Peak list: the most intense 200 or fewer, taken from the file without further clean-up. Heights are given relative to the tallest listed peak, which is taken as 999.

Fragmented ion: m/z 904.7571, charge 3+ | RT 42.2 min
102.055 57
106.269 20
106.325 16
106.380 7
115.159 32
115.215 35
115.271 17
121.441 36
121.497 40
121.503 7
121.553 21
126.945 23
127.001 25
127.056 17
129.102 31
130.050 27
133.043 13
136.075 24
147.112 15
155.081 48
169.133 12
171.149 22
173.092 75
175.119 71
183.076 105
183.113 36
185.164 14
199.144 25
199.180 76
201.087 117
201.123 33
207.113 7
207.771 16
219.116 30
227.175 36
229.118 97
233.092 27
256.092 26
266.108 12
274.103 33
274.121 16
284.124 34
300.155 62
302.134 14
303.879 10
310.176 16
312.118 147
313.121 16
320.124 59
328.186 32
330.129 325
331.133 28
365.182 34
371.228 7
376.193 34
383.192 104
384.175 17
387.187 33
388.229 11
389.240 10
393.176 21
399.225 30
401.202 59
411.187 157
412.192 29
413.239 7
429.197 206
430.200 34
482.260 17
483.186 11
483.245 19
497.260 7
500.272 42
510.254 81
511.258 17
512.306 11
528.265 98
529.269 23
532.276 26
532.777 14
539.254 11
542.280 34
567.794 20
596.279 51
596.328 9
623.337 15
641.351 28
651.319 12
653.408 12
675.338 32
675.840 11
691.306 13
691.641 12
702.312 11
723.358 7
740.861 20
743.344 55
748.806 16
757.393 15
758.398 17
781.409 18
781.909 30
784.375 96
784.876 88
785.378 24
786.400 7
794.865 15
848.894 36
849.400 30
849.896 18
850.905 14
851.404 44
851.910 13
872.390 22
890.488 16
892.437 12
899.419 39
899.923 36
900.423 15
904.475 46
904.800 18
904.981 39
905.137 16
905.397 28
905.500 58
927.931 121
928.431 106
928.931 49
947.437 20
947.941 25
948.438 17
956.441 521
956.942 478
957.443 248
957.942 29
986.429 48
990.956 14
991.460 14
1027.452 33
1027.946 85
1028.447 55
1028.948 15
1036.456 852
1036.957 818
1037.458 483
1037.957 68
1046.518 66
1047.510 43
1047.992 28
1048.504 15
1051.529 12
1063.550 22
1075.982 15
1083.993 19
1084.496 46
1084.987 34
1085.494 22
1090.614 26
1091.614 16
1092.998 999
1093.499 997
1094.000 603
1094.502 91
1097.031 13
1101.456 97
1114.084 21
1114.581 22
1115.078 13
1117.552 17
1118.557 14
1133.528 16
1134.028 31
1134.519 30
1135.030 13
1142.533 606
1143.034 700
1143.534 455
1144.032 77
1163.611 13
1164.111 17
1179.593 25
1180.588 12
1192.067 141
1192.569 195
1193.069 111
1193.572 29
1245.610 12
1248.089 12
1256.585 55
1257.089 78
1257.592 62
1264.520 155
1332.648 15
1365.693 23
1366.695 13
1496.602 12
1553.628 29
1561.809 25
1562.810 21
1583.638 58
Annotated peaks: 1092.998 [y19++] | 1093.499 [y19++ M+1] | 1036.456 [y18++] | 1036.957 [y18++ M+1] | 1143.034 [y20++ M+1] | 1142.533 [y20++] | 1094.000 [y19++ M+2] | 956.441 [y17++] | 1037.458 [y18++ M+2] | 956.942 [y17++ M+1] | 1143.534 [y20++ M+2] | 330.129 [b3] | 957.443 [y17++ M+2] | 429.197 [b4] | 1192.569 [y21++ M+1] | 411.187 [b4-H2O] | 312.118 [b3-H2O] | 1192.067 [y21++] | 927.931 [y16++] | 201.087 [b2] | 1193.069 [y21++ M+2] | 928.431 [y16++ M+1] | 183.076 [b2-H2O] | 528.265 [b5] | 229.118 [internal EV] | 784.375 [y13++] | 1094.502 [y19++ M+3] | 784.876 [y13++ M+1] | 1027.946 [y18-NH3++] | 510.254 [b5-H2O] | 1257.089 [y22++ M+1] | 1144.032 [y20++ M+3] | 173.092 [a2] | 175.119 [y1] | 1037.957 [y18++ M+3] | 1046.518 [y8-NH3] | 1257.592 [y22++ M+2] | 300.155 [internal AEV] | 401.202 [a4] | 102.055 [a1] | 1028.447 [y18-NH3++ M+1] | 1256.585 [y22++] | 928.931 [y16++ M+2] | 1084.496 [y19-H2O++ M+1] | 500.272 [a5] | 899.419 [y15++] | 848.894 [y14++] | 899.923 [y15++ M+1] | 430.200 [b4 M+1] | 201.123 [internal EV-CO] | 1027.452 [y18-H2O++] | 328.186 [internal EVV] | 675.338 [y11++] | 1134.028 [y20-NH3++] | 399.225 [internal AEVV] | 849.400 [y14++ M+1] | 412.192 [b4-H2O M+1] | 1193.572 [y21++ M+3] | 957.942 [y17++ M+3] | 641.351 [b6] | 331.133 [b3 M+1] | 532.276 [y8++] | 199.144 [internal VV] | 947.941 [y17-H2O++ M+1] | 785.378 [y13++ M+2] | 136.075 [imm(Y)] | 529.269 [b5 M+1] | 1063.550 [y8] | 171.149 [internal VV-CO] | 740.861 [y12++] | 567.794 [y9++] | 947.437 [y17-H2O++] | 1083.993 [y19-H2O++] | 849.896 [y14++ M+2] | 511.258 [b5-H2O M+1] | 1117.552 [y9-NH3] | 948.438 [y17-H2O++ M+2] | 274.121 [internal LC[Carbamidomethyl]] | 310.176 [internal EVV-H2O] | 313.121 [b3-H2O M+1] | 1133.528 [y20-H2O++] | 1332.648 [y11-NH3] | 623.337 [b6-H2O] | 900.423 [y15++ M+2] | 1028.948 [y18-NH3++ M+2] | 532.777 [y8++ M+1] | 302.134 [a3] | 1118.557 [y9-NH3 M+1] | 133.043 [imm(C(cam))] | 1245.610 [y10-NH3] | 388.229 [y3] | 675.840 [y11++ M+1] | 786.400 [y6-NH3]
Peptide call: EAEVVLC[Carbamidomethyl]GGTESMSQAPYC[Carbamidomethyl]VRNVR [near certain]
Modified residues: carbamidomethylation on C7 and carbamidomethylation on C19; Monoisotopic mass: 2711.2466 Da; Precursor error: +1.1 ppm; Explained intensity: 81%; Bond coverage: 16 of 23; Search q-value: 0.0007; Source protein: 3-ketoacyl-CoA thiolase, mitochondrial (ACAA2, P42765); Location: 110-133; Protein's organism: Homo sapiens

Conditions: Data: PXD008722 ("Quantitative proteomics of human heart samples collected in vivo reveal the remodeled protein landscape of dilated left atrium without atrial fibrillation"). The sample derives from Homo sapiens. Experimental condition: material: right atrium biopsy; clinical group: mitral valve regurgitation; fraction: 1. The protein sample was treated with trypsin for digestion. Spectra were recorded on Q Exactive using HCD fragmentation.